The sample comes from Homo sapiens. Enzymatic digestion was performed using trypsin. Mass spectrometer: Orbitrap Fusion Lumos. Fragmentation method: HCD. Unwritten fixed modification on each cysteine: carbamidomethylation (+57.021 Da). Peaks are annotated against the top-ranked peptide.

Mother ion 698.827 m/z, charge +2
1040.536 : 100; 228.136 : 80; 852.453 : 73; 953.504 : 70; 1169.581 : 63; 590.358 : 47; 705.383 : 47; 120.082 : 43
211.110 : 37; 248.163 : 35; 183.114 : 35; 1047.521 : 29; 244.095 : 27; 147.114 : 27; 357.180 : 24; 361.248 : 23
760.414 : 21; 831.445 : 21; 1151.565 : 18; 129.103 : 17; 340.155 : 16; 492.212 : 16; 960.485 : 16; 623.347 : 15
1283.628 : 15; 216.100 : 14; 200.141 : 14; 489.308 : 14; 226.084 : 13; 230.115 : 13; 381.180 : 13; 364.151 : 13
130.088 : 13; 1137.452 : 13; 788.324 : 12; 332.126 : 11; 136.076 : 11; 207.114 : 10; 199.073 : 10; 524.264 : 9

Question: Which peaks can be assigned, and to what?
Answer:
147.114	y1 +K
623.347	y5
760.414	y6 +H
831.445	y7 +A
960.485	y8 +E
1047.521	y9 +S
524.264	y9++
1137.452	b10
129.103	y1-H2O
130.088	y1-NH3
332.126	b3-H2O
120.082	F immonium

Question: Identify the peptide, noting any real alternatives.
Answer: DSFSEAHSEFLK
ID confidence: high, 99%
Other possibilities: nothing close

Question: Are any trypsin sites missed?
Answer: None.

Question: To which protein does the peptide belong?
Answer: Protein disulfide-isomerase A3 (PDIA3, P30101), residues 162 to 173.

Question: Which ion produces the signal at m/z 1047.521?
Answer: The peak at m/z 1047.521 comes from y9, that is, the last 9 residues (SEAHSEFLK), charge 1+.

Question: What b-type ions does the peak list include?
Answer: b10.